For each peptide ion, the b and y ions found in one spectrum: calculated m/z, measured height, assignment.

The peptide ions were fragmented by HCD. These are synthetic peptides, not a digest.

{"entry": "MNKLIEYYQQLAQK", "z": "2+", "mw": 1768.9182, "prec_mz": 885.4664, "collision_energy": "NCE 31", "msms": [[147.113,90,"y(1)"],[275.171,150,"y(2)"],[346.208,310,"y(3)"],[374.186,549,"b(3)"],[459.293,300,"y(4)"],[487.270,729,"b(4)"],[587.351,240,"y(5)"],[600.354,280,"b(5)"],[656.324,50,"b(10)^2"],[715.410,240,"y(6)"],[729.396,200,"b(6)"],[819.946,110,"y(13)^2"],[878.473,440,"y(7)"],[892.460,150,"b(7)"],[1041.536,649,"y(8)"],[1055.523,100,"b(8)"],[1170.579,999,"y(9)"],[1183.582,60,"b(9)"],[1283.663,709,"y(10)"],[1396.747,849,"y(11)"],[1424.724,50,"b(11)"]]}

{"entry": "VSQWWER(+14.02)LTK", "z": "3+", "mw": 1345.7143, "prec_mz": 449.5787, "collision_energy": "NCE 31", "msms": [[147.113,949,"y(1)"],[187.108,130,"b(2)"],[248.160,100,"y(2)"],[423.745,160,"y(6)^2"],[516.785,519,"y(7)^2"],[531.361,140,"y(4)"],[580.814,140,"y(8)^2"],[624.330,999,"y(9)^2"],[660.404,290,"y(5)"],[846.483,739,"y(6)"],[1032.562,549,"y(7)"]]}

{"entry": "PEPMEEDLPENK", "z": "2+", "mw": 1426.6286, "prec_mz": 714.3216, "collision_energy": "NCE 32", "msms": [[147.113,180,"y(1)"],[227.103,789,"b(2)"],[261.156,350,"y(2)"],[324.155,50,"b(3)"],[390.198,70,"y(3)"],[455.196,50,"b(4)"],[487.251,999,"y(4)"],[600.335,360,"y(5)"],[601.274,629,"y(10)^2"],[713.281,70,"b(6)"],[828.308,50,"b(7)"],[844.405,180,"y(7)"],[941.392,100,"b(8)"],[973.447,350,"y(8)"],[1104.488,240,"y(9)"],[1201.541,629,"y(10)"]]}

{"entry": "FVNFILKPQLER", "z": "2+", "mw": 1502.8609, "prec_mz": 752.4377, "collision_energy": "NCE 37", "msms": [[175.119,210,"y(1)"],[247.144,360,"b(2)"],[304.162,30,"y(2)"],[361.187,719,"b(3)"],[385.730,40,"y(6)^2"],[417.246,40,"y(3)"],[442.272,20,"y(7)^2"],[498.814,20,"y(8)^2"],[508.255,160,"b(4)"],[545.304,30,"y(4)"],[572.348,40,"y(9)^2"],[621.340,30,"b(5)"],[629.369,50,"y(10)^2"],[642.357,999,"y(5)"],[678.904,20,"y(11)^2"],[770.452,420,"y(6)"],[883.536,819,"y(7)"],[996.620,390,"y(8)"],[1143.688,180,"y(9)"],[1257.731,250,"y(10)"]]}

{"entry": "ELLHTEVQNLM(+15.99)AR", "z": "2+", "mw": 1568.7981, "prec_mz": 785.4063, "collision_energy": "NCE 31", "msms": [[175.119,184,"y(1)"],[243.134,461,"b(2)"],[246.156,108,"y(2)"],[356.218,31,"b(3)"],[393.191,92,"y(3)"],[493.277,338,"b(4)"],[506.276,46,"y(4)"],[594.325,169,"b(5)"],[607.801,968,"y(10)^2"],[620.318,138,"y(5)"],[664.343,200,"y(11)^2"],[720.885,46,"y(12)^2"],[723.367,138,"b(6)"],[748.377,307,"y(6)"],[822.436,123,"b(7)"],[847.445,307,"y(7)"],[950.494,61,"b(8)"],[976.488,584,"y(8)"],[1064.537,77,"b(9)"],[1077.536,999,"y(9)"],[1177.621,46,"b(10)"],[1214.595,261,"y(10)"],[1327.679,46,"y(11)"]]}

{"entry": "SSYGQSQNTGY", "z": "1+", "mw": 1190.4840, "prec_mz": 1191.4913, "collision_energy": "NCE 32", "msms": [[175.071,116,"b(2)"],[182.081,203,"y(1)"],[239.103,275,"y(2)"],[338.135,478,"b(3)"],[340.150,232,"y(3)"],[395.156,796,"b(4)"],[454.193,420,"y(4)"],[523.215,999,"b(5)"],[582.252,348,"y(5)"],[610.247,622,"b(6)"],[669.284,188,"y(6)"],[738.305,304,"b(7)"],[852.348,246,"b(8)"],[953.396,188,"b(9)"],[1017.427,130,"y(9)"]]}

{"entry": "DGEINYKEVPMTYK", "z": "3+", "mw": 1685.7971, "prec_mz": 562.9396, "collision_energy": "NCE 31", "msms": [[147.113,200,"y(1)"],[173.056,170,"b(2)"],[302.098,230,"b(3)"],[310.176,130,"y(2)"],[320.162,450,"y(5)^2"],[411.224,180,"y(3)"],[475.217,30,"b(8)^2"],[498.265,100,"y(8)^2"],[542.264,140,"y(4)"],[579.797,100,"y(9)^2"],[636.818,340,"y(10)^2"],[639.317,999,"y(5)"],[693.360,629,"y(11)^2"],[738.385,130,"y(6)"],[757.882,270,"y(12)^2"],[786.392,230,"y(13)^2"],[867.428,260,"y(7)"],[949.426,210,"b(8)"],[995.523,90,"y(8)"],[1048.495,70,"b(9)"],[1158.586,60,"y(9)"]]}

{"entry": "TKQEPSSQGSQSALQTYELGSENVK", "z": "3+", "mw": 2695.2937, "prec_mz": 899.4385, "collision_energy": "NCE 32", "msms": [[147.113,140,"y(1)"],[230.150,170,"b(2)"],[246.181,60,"y(2)"],[358.208,110,"b(3)"],[360.224,220,"y(3)"],[472.228,20,"b(9)^2"],[487.251,340,"b(4)"],[489.267,120,"y(4)"],[515.744,20,"b(10)^2"],[570.283,40,"y(10)^2"],[576.299,250,"y(5)"],[579.773,40,"b(11)^2"],[584.304,30,"b(5)"],[623.289,130,"b(12)^2"],[633.320,999,"y(6)"],[634.312,280,"y(11)^2"],[658.807,150,"b(13)^2"],[671.336,60,"b(6)"],[715.350,140,"b(14)^2"],[746.404,719,"y(7)"],[758.368,80,"b(7)"],[779.379,90,"b(15)^2"],[829.903,70,"b(16)^2"],[875.447,599,"y(8)"],[877.434,30,"y(16)^2"],[886.427,120,"b(8)"],[943.448,160,"b(9)"],[975.956,20,"b(18)^2"],[1013.490,110,"y(19)^2"],[1030.480,100,"b(10)"],[1038.510,619,"y(9)"],[1104.524,50,"b(21)^2"],[1105.532,30,"y(21)^2"],[1139.558,849,"y(10)"],[1158.539,120,"b(11)"],[1245.571,70,"b(12)"],[1267.616,350,"y(11)"],[1316.608,190,"b(13)"],[1380.701,190,"y(12)"],[1429.692,150,"b(14)"],[1451.738,50,"y(13)"],[1538.770,80,"y(14)"],[1557.750,30,"b(15)"]]}

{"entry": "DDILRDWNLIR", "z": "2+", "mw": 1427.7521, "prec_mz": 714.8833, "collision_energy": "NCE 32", "msms": [[175.119,320,"y(1)"],[231.061,40,"b(2)"],[344.145,120,"b(3)"],[599.856,999,"y(9)^2"],[613.330,40,"b(5)"],[657.370,559,"y(10)^2"],[701.409,280,"y(5)"],[728.357,200,"b(6)"],[816.436,120,"y(6)"],[1028.480,120,"b(8)"],[1141.564,120,"b(9)"],[1254.648,80,"b(10)"]]}

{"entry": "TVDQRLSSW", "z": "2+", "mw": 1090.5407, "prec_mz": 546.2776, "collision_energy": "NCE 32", "msms": [[201.123,160,"b(2)"],[205.097,200,"y(1)"],[292.129,130,"y(2)"],[600.310,80,"b(5)"],[648.346,50,"y(5)"],[713.394,40,"b(6)"],[776.405,340,"y(6)"],[800.426,90,"b(7)"],[887.458,100,"b(8)"],[891.432,999,"y(7)"],[990.500,50,"y(8)"]]}

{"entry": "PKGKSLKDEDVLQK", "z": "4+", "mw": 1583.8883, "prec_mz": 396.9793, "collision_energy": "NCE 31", "msms": [[147.113,290,"y(1)"],[194.631,150,"y(3)^2"],[206.139,90,"b(4)^2"],[226.155,330,"b(2)"],[249.655,50,"b(5)^2"],[275.171,330,"y(2)"],[283.176,50,"b(3)"],[285.508,50,"b(8)^3"],[306.197,40,"b(6)^2"],[363.205,30,"y(9)^3"],[366.865,400,"b(10)^3"],[370.245,60,"b(7)^2"],[388.255,889,"y(3)"],[411.271,80,"b(4)"],[427.758,120,"b(8)^2"],[487.324,180,"y(4)"],[487.761,60,"y(8)^2"],[492.280,230,"b(9)^2"],[496.619,100,"y(13)^3"],[498.303,30,"b(5)"],[549.793,999,"b(10)^2"],[587.819,70,"y(10)^2"],[599.327,390,"b(11)^2"],[602.351,80,"y(5)"],[611.388,50,"b(6)"],[731.393,30,"y(6)"],[846.420,50,"y(7)"],[974.515,40,"y(8)"]]}

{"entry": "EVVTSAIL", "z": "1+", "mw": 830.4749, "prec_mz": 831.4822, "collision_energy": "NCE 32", "msms": [[229.118,999,"b(2)"],[245.186,274,"y(2)"],[328.187,725,"b(3)"],[429.234,493,"b(4)"],[516.266,137,"b(5)"],[587.304,643,"b(6)"],[700.388,123,"b(7)"]]}

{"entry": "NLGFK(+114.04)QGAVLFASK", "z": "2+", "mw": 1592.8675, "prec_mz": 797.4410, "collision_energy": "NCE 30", "msms": [[147.113,160,"y(1)"],[228.134,749,"b(2)"],[234.145,500,"y(2)"],[285.156,470,"b(3)"],[305.182,709,"y(3)"],[452.250,549,"y(4)"],[565.334,509,"y(5)"],[581.833,579,"y(10)^2"],[655.367,370,"y(11)^2"],[674.362,200,"b(5)"],[683.878,929,"y(12)^2"],[735.440,160,"y(7)"],[740.420,729,"y(13)^2"],[792.461,999,"y(8)"],[920.520,799,"y(9)"],[1142.632,210,"b(10)"],[1162.658,360,"y(10)"],[1366.748,589,"y(12)"]]}